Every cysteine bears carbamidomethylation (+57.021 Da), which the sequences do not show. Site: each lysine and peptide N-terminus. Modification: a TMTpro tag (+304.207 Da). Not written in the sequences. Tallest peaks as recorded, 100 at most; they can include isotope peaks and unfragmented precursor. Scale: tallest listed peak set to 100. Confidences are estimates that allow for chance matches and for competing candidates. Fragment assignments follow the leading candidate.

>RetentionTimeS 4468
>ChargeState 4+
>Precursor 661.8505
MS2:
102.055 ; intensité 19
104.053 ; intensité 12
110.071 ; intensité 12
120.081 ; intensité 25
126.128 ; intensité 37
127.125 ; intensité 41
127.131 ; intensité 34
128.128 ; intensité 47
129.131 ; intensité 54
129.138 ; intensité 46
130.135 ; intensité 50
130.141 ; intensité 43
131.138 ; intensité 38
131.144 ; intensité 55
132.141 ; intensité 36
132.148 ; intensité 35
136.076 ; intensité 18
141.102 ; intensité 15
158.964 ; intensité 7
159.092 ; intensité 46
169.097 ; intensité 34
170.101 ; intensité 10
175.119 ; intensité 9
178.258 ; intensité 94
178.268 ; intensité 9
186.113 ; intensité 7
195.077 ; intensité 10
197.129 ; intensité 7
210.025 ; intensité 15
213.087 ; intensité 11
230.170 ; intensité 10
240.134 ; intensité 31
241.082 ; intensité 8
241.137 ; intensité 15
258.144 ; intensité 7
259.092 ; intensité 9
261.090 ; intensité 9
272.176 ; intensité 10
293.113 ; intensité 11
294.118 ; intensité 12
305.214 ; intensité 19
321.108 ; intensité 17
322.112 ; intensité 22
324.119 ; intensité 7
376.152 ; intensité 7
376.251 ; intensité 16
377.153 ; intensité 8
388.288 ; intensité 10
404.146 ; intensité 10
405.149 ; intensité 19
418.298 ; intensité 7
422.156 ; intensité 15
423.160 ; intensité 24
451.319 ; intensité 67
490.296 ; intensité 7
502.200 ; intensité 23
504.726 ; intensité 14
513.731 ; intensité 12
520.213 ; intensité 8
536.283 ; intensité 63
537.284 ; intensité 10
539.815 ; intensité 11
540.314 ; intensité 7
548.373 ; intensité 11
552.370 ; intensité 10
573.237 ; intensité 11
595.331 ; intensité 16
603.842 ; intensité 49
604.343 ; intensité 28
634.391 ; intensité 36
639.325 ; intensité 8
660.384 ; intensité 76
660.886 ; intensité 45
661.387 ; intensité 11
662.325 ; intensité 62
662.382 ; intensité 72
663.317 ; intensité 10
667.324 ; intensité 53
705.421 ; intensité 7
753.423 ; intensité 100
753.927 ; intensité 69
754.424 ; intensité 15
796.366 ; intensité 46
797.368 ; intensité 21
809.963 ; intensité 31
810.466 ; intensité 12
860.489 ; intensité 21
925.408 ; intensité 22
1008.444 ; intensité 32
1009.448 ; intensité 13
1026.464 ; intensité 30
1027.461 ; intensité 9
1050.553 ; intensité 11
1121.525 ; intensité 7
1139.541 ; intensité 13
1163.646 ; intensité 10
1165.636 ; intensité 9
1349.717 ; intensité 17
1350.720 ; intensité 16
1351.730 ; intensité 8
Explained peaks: y(1) +K = 451.319 | y(6)^2+ = 539.815 | y(7)^2+ +Q = 603.842 | y(9)^2+ +WL = 753.423 | y(10)^2+ +L = 809.963 | y(11)^2+ +T = 860.489 | b(1) +A = 376.251 | b(2) +C = 536.283 | b(3) +M = 667.324 | b(4) +E = 796.366 | b(5) +E = 925.408 | b(6) +T = 1026.464 | b(7) +L = 1139.541 | y(3)-17 = 705.421 | y(7)-17^2+ = 595.331 | b(6)-18 = 1008.444 | b(7)-18 = 1121.525 | a(3) = 639.325 | internal EE-18 = 241.082 | internal EE = 259.092 | internal ME = 261.090 | immonium E = 102.055 | immonium M = 104.053 | immonium W = 159.092 | intact tag = 305.214 | reporter = 126.128 | reporter = 127.125 | reporter = 127.131 | reporter = 128.128 | reporter = 129.131 | reporter = 129.138 | reporter = 130.135 | reporter = 130.141 | reporter = 131.138 | reporter = 131.144 | reporter = 132.141 | reporter = 132.148 | b(2) isotope = 537.284 | y(6)^2+ isotope = 540.314 | y(7)^2+ isotope = 604.343 | y(9)^2+ isotope = 753.927 | y(9)^2+ 2nd isotope = 754.424 | b(4) isotope = 797.368 | y(10)^2+ isotope = 810.466 | b(6)-18 isotope = 1009.448 | b(6) isotope = 1027.461
Sequences that fit:
#1 ACMEETLWLQENIRDK - confident
Mods: only the fixed ones; Formula: C102[13C]14H188N26[15N]4O35S2; Monoisotopic mass: 2643.3646 Da; Share of listed intensity explained: 58%; Bonds covered: 10 of 15; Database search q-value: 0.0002

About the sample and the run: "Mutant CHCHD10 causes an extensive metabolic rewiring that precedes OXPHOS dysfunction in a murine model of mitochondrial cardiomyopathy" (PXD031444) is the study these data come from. The specimen is from Mus musculus. Recorded for this sample: material: heart. The proteins underwent trypsin digestion. Spectra were recorded on Orbitrap Fusion Lumos using HCD fragmentation.